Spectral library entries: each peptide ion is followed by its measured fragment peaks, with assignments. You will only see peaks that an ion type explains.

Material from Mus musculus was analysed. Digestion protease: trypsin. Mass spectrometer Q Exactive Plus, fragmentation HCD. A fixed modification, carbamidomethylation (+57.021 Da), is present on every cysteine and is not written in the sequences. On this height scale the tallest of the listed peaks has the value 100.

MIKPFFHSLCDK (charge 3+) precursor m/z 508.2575
[
110.072,"49" = imm. H
120.081,"59" = imm. F
129.102,"100" = y1-H2O
130.086,"15" = y1-NH3
147.113,"18" = y1
217.136,"83" = a2
245.129,"20" = b2
262.143,"6" = y2
392.197,"9" = internal PFF
422.169,"15" = y3
442.723,"6" = b7-NH3 2+
520.290,"5" = internal KPFF
527.245,"5" = y8 2+
535.251,"9" = y4
566.763,"5" = y9-H2O 2+
575.771,"20" = y9 2+
616.284,"5" = internal PFFHS
622.285,"25" = y5
631.306,"26" = b10 2+
639.815,"8" = y10 2+
759.342,"20" = y6
906.414,"14" = y7
1053.478,"7" = y8
1150.537,"18" = y9
]
P(correct): 99%